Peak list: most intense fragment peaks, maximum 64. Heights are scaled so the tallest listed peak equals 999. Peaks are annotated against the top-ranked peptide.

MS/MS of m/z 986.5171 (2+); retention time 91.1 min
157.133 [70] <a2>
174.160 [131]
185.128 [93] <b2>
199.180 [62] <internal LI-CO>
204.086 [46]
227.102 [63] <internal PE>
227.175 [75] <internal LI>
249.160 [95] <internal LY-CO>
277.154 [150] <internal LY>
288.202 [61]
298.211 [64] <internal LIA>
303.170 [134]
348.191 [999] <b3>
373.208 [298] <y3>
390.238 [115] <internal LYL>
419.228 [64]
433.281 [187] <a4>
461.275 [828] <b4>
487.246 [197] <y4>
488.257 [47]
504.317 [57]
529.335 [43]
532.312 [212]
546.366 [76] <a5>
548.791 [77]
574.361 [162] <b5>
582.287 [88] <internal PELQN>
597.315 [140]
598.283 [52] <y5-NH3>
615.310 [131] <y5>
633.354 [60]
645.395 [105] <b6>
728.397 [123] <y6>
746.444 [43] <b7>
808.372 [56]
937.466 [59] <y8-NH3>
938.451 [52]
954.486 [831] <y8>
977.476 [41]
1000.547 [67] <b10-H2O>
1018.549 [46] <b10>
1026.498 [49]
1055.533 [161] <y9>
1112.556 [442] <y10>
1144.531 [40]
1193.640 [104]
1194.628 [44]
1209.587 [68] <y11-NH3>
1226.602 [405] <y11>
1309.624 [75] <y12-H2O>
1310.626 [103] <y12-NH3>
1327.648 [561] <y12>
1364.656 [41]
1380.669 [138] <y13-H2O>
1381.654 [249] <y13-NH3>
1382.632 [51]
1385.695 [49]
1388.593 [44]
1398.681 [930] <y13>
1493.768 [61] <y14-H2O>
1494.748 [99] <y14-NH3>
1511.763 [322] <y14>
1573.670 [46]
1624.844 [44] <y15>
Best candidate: ALYLIATNGTPELQNPEK [0.99]
Modifications: none
Formula: C88H142N22O29
Error: -5.9 ppm
Bonds covered: 13 of 17
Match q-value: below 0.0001
Precursor neutral mass: 1971.020 Da
Order not fixed by the main ion series: A1-L2, P11-E12, P16-K18

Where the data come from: Taxonomy: Cricetulus griseus. The sample: strain: CHO-K1 (monoclonal antibody producing); material: cells; medium: SFM-II; treatment: temperature shift to 31 °C. The protease used was trypsin. Data were collected with HCD fragmentation on Orbitrap Eclipse.